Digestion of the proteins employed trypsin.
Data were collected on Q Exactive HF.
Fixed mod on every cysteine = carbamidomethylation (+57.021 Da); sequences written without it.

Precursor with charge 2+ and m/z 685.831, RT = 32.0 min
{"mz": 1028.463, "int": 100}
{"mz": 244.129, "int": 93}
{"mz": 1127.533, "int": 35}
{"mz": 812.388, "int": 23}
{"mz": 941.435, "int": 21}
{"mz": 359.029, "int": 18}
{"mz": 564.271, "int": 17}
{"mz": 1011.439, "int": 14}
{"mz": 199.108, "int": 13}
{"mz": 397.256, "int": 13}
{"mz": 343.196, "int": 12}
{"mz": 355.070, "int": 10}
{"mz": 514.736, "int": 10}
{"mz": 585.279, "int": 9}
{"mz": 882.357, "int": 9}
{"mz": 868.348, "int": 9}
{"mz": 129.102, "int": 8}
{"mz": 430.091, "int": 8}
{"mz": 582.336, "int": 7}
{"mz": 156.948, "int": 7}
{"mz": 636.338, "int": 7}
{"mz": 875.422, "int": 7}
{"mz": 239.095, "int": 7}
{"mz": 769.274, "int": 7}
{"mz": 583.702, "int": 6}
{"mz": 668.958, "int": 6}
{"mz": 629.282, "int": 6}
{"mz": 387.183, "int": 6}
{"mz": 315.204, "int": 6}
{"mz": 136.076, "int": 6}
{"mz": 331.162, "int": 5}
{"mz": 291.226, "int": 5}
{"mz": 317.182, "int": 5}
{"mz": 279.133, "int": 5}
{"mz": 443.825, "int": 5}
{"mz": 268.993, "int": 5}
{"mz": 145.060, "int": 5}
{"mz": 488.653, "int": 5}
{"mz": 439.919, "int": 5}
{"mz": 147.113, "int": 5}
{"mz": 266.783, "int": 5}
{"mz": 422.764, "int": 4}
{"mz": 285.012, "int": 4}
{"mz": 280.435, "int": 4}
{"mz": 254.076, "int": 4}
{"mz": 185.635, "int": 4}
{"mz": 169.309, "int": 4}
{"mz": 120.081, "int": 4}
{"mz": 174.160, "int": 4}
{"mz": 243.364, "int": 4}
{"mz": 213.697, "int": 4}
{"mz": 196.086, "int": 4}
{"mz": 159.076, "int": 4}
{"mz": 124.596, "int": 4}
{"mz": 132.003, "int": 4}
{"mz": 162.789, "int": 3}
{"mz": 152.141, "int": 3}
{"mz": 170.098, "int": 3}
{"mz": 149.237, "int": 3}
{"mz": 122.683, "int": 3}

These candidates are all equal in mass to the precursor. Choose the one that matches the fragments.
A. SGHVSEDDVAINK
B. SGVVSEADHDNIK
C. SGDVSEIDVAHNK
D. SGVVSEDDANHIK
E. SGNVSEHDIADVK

D, i.e. SGVVSEDDANHIK. b and y ions that find a matching peak: 2 for A, 10 for B, 2 for C, 12 for D and 2 for E.

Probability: 0.99
Annotated peaks:
1028.463: y9
244.129: b3
1127.533: y10
812.388: y7
941.435: y8
564.271: y10 2+
1011.439: y9-NH3
397.256: y3
343.196: b4
514.736: y9 2+
129.102: y1-H2O
582.336: y5
315.204: a4
145.060: b2
147.113: y1